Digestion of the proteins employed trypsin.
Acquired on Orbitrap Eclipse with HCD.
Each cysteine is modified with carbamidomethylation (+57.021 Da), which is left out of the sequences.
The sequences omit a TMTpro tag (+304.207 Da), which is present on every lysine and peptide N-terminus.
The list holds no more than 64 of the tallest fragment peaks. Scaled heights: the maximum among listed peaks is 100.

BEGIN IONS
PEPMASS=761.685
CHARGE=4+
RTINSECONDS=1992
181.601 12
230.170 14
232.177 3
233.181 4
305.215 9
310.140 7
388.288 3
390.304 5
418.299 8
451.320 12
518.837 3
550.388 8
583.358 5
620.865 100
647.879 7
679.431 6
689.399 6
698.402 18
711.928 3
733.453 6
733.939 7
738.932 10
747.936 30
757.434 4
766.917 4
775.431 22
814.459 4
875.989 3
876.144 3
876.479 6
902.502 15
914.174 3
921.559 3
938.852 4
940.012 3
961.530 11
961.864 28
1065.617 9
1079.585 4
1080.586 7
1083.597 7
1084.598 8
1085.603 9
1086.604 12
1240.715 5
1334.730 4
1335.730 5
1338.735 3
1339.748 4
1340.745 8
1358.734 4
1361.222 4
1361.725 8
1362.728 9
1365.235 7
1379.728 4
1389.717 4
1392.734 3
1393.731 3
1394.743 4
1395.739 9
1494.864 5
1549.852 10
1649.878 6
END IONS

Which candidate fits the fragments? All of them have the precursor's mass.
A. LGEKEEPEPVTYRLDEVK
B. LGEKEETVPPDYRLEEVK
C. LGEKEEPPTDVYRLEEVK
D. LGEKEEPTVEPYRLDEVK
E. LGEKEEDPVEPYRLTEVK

Answer B: LGEKEETVPPDYRLEEVK.

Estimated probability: 0.99
Fragment matches: 620.865: y7(2+); 747.936: b8(2+); 775.431: y10(2+); 698.402: b7(2+); 902.502: b11(2+); 451.320: y1; 1549.852: y10; 738.932: b8-H2O(2+); 305.215: whole tag; 418.299: b1; 550.388: y2; 310.140: int PPD; 647.879: b6(2+); 876.479: y17(3+) isotope; 679.431: y3; 689.399: b7-H2O(2+); 583.358: b5(2+); 1240.715: y7; 390.304: a1; 1494.864: b8; 766.917: y10-NH3(2+); 757.434: precursor-NH3(4+); 876.144: y17(3+); 518.837: b4(2+); 940.012: y13(2+); 921.559: y5